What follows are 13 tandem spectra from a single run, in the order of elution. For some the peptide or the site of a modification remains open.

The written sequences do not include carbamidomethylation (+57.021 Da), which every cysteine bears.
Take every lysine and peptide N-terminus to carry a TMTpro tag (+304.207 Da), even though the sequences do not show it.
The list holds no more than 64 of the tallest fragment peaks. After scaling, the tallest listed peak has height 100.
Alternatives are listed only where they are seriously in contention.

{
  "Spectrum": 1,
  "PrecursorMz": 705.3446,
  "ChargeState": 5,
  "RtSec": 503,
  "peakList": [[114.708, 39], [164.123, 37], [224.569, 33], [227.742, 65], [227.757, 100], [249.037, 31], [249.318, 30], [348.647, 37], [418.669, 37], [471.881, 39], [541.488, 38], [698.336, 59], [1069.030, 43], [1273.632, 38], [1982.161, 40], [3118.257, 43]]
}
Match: unknown

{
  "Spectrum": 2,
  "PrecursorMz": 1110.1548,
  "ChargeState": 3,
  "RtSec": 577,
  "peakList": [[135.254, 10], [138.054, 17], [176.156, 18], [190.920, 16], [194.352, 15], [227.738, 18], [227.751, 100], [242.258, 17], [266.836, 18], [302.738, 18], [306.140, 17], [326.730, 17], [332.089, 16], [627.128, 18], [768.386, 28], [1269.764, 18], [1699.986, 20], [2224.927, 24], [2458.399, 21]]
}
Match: unidentified

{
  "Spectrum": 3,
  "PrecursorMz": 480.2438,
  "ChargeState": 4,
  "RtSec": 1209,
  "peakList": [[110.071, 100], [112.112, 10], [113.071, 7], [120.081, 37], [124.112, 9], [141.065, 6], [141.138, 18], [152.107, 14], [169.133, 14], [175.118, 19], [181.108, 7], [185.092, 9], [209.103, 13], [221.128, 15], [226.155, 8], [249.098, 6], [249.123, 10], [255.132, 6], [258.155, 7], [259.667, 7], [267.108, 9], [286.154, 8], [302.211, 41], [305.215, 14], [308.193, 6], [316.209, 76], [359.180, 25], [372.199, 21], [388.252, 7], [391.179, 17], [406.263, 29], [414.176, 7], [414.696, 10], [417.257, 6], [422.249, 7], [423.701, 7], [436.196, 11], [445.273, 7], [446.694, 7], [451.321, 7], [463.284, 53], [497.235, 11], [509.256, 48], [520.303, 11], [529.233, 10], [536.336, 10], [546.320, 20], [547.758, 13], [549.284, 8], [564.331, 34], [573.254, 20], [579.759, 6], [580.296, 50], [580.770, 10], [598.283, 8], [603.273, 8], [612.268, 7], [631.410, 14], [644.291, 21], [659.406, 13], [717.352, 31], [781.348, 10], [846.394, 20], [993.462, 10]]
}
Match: no confident match

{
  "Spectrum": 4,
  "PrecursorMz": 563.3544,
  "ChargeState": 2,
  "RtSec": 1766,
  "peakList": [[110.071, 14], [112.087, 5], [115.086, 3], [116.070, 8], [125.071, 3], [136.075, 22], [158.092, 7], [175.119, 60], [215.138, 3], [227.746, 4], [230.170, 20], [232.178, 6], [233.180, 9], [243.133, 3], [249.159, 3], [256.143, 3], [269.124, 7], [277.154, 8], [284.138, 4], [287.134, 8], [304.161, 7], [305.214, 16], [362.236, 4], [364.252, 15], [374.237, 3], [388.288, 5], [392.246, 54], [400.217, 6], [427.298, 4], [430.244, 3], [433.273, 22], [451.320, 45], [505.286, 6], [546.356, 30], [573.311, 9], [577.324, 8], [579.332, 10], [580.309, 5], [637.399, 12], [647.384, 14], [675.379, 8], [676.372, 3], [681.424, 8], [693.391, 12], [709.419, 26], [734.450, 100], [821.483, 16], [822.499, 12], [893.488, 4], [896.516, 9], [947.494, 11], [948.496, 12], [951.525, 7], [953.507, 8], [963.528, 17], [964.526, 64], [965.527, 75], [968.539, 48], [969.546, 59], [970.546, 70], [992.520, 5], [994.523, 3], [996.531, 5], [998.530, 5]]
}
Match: no reliable match

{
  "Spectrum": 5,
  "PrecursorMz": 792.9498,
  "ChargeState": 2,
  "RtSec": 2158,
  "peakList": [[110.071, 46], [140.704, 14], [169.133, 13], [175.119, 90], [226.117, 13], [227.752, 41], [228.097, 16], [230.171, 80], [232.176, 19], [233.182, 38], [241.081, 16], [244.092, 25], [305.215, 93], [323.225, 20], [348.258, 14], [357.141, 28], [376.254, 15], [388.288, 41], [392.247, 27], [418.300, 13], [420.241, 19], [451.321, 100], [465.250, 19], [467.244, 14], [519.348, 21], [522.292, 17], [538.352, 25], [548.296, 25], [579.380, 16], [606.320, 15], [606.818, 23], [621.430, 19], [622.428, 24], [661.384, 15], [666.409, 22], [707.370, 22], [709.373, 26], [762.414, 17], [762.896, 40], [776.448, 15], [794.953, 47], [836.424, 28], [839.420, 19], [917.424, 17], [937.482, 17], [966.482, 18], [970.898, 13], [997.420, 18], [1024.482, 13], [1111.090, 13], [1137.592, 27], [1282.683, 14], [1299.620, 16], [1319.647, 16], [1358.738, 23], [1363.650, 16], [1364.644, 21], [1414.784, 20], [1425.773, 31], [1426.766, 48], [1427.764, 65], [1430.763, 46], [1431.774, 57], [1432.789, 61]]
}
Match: no reliable match

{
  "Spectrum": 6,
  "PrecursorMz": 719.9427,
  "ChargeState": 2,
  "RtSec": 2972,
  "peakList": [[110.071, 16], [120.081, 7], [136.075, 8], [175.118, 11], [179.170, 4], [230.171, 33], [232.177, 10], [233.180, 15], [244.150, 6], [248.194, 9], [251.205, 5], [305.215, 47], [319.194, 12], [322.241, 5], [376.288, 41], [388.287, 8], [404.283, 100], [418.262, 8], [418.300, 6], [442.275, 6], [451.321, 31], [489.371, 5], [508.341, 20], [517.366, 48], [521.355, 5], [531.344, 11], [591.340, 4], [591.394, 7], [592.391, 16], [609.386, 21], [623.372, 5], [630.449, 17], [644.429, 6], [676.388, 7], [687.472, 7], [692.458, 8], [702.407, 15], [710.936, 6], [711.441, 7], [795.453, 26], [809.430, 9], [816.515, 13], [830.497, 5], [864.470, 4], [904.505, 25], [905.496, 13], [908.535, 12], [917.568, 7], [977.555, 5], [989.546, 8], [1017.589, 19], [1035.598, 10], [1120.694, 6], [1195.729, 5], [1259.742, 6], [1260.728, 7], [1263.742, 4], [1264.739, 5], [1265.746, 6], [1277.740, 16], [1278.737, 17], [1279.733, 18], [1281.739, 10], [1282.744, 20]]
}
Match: VIGLEGDK
Confidence: speculative, 35%
Other possibilities: VILGEGDK [speculative, 10%]
Ion assignments under the best match:
451.32 y1
623.37 y3
1035.60 y7
404.28 b1
517.37 b2
687.47 b4
816.52 b5
904.51 y6-H2O
905.50 y6-NH3
1017.59 y7-H2O
376.29 a1
489.37 a2
710.94 prec-H2O²⁺
305.22 whole tag
711.44 prec-H2O²⁺ 13C

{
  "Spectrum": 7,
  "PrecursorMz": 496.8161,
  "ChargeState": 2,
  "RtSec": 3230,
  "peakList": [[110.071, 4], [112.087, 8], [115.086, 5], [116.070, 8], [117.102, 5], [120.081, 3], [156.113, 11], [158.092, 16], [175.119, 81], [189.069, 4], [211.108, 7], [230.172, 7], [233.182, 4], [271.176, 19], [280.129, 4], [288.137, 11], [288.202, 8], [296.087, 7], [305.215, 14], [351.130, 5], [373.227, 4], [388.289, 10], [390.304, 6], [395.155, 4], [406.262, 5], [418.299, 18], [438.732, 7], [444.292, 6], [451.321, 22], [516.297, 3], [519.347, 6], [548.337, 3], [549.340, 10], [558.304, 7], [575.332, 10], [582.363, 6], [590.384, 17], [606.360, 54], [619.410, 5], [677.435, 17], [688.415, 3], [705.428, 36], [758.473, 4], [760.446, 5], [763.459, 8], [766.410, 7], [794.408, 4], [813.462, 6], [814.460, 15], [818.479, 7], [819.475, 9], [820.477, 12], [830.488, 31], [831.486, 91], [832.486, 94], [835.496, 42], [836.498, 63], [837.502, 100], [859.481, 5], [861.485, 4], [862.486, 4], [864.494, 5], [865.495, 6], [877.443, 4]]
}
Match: unknown

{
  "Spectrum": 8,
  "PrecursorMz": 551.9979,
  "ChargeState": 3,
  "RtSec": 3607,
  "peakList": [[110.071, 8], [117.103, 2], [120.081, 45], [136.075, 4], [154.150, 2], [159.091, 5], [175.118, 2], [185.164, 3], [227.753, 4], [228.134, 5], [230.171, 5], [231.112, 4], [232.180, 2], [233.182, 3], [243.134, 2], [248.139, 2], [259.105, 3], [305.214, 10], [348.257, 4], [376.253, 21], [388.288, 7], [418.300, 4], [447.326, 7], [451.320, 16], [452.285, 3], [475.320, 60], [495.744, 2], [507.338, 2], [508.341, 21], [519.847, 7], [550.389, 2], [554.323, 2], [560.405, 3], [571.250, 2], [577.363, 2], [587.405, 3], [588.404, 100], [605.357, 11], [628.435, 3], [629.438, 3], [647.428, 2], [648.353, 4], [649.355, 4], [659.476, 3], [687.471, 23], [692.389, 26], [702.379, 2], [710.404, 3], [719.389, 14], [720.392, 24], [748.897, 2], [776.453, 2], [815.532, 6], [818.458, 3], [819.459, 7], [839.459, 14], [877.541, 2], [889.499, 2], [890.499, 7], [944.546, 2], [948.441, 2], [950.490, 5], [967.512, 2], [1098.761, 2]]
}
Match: unknown

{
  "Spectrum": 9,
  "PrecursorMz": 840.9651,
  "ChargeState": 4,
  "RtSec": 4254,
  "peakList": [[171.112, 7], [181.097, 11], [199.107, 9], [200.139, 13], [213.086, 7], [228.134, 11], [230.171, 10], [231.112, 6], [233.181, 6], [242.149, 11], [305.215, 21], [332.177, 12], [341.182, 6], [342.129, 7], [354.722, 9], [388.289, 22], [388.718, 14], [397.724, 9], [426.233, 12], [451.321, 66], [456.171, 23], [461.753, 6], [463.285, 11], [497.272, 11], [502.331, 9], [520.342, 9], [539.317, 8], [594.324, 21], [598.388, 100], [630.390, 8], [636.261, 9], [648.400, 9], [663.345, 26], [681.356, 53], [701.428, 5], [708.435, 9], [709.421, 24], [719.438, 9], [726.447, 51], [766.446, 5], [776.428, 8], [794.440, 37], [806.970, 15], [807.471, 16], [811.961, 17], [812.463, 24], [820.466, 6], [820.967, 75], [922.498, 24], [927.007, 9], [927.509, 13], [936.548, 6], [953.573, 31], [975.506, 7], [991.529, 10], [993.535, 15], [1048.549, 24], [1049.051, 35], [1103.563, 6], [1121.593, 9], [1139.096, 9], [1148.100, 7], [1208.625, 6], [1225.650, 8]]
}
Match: no reliable match

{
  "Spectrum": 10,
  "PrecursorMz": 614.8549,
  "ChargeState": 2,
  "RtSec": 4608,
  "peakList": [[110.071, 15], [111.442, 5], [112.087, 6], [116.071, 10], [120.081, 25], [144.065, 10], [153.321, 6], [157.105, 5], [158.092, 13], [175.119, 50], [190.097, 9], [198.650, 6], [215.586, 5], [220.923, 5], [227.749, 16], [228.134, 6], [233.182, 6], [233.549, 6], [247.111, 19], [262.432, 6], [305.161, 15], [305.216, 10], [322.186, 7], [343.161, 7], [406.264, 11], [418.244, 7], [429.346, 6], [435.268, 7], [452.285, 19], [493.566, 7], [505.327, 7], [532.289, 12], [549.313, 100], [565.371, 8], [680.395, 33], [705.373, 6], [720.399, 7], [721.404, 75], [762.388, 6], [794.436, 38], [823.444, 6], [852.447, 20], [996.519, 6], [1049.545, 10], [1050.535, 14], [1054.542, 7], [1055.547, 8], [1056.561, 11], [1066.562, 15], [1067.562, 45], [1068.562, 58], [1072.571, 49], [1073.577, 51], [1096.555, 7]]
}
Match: no confident match

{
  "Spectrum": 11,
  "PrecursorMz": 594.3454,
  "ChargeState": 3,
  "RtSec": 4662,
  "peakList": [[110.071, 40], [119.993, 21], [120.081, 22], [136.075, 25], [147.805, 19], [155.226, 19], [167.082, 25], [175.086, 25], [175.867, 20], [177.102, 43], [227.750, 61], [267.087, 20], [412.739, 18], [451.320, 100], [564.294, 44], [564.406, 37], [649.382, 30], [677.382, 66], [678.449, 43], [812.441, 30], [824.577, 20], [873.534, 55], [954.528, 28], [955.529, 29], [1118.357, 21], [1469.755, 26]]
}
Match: unassigned

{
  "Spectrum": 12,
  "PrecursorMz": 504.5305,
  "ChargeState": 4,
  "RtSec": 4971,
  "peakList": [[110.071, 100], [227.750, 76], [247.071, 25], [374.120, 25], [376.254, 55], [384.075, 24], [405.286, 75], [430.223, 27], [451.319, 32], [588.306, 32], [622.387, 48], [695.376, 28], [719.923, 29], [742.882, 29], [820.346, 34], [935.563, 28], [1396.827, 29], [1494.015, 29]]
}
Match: unknown

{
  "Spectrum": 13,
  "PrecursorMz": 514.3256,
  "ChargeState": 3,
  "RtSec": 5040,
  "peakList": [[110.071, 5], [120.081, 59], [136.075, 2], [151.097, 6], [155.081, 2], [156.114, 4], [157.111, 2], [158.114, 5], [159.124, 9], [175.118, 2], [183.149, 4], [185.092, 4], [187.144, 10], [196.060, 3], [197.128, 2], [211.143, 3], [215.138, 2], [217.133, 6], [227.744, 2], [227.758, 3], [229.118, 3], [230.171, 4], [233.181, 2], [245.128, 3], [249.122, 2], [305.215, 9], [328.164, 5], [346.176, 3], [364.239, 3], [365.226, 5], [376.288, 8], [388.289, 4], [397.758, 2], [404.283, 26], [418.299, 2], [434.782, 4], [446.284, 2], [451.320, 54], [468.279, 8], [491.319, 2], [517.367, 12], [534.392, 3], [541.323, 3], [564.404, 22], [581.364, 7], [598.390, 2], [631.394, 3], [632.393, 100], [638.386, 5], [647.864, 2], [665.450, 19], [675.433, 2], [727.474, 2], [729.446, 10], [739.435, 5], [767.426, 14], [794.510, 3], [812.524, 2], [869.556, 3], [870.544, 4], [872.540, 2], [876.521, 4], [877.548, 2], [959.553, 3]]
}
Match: VLDPFTIK
Confidence: good, 90%
Ion assignments:
451.32 y1
564.40 y2
665.45 y3
812.52 y4
404.28 b1
517.37 b2
632.39 b3
729.45 b4
876.52 b5
794.51 y4-H2O
397.76 y4-H2O²⁺
446.28 y5-H2O²⁺
959.55 b6-H2O
376.29 a1
187.14 internal-TI-CO
197.13 internal-TI-H2O
215.14 internal-TI
217.13 internal-PF-CO
229.12 internal-LD
245.13 internal-PF
249.12 internal-FT
328.16 internal-PFT-H2O
346.18 internal-PFT
120.08 F immonium
305.22 whole tag

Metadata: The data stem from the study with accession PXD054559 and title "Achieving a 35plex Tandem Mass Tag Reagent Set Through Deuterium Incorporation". The specimen is from Homo sapiens. Digestion: trypsin. Note that fragmentation was by HCD.